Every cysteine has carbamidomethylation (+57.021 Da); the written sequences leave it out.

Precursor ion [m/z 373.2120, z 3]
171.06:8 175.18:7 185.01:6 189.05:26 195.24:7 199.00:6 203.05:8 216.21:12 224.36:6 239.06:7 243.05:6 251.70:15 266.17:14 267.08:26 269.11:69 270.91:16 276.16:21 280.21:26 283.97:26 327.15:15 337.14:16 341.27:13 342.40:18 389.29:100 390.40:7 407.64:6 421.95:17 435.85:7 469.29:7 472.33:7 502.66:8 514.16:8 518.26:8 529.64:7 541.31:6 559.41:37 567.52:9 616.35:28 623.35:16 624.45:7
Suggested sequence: SKDEVGILTR, near certain
Modified residues: none
Elemental formula: C47H84N14O17
Monoisotopic mass: 1116.6139 Da
Error: +0.3 ppm
Intensity explained: 43%
Backbone bonds with an ion: 6 of 9
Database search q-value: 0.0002
From protein: Methyl-accepting chemotaxis protein McpC (mcpC, P54576)
Protein's organism: Bacillus subtilis
Neutral mass: 1116.614 Da
Peak identities:
y(1): 175.18
y(2): 276.16
y(3): 389.29
y(3)++: 195.24
y(4)++: 251.70
y(5): 559.41
b(2): 216.21
b(6): 616.35
b(8)++: 421.95
b(9)++: 472.33
b(5)++ or y(5)++: 280.21
y(3) isotope: 390.40

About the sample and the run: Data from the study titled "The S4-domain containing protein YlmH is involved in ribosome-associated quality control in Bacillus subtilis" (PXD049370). Organism(s): Bacillus subtilis subsp. subtilis str. 168. Recorded for this sample: strain: 168; material: cells; medium: LB; extract: anti-FLAG affinity pull-down, in-gel tryptic digest. The enzyme used for digestion was trypsin. Mass spectrometer: Q Exactive Plus. Expect fragment mass errors of up to 0.5 m/z.